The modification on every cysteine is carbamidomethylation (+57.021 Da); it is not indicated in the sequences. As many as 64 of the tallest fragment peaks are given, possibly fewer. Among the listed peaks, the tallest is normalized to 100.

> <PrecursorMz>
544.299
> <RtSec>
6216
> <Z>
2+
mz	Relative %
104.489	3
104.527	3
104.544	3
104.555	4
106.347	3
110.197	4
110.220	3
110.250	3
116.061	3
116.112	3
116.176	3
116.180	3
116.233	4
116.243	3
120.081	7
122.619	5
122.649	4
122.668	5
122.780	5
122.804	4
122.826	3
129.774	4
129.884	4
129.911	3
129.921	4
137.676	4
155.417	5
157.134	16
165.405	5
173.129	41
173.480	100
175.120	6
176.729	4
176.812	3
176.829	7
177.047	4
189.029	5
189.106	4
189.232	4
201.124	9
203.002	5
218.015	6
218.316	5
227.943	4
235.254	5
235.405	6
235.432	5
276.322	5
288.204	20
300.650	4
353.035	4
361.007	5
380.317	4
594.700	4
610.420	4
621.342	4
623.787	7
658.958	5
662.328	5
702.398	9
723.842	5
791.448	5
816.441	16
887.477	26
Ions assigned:
175.120  y1 +R
288.204  y2 +L
702.398  y5 +WLD
816.441  y6 +N
887.477  y7 +A
201.124  b2 +SL
173.129  a2
Peptide matches: {"SLANWLDLR": "99%"}
Modified residues: none
Elemental formula: C49H78N14O14
Explained intensity: 26%
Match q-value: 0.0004
Organism: Nitratidesulfovibrio vulgaris
Residues the ladder does not order: S1-L2, W5-D7

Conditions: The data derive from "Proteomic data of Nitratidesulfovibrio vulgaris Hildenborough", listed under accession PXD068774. The sample is from Nitratidesulfovibrio vulgaris str. Hildenborough. Sample conditions: strain: Hildenborough DSM 644; material: whole cell pellet; treatment: no sulfamethoxazole; dose: 0 µM; medium: hydrogen, acetate, sulfate; time: day 31, late stationary phase; extract: tryptic digest of crude extract. Digestion enzyme: trypsin. The spectra come from Orbitrap Fusion, and fragmentation was by HCD.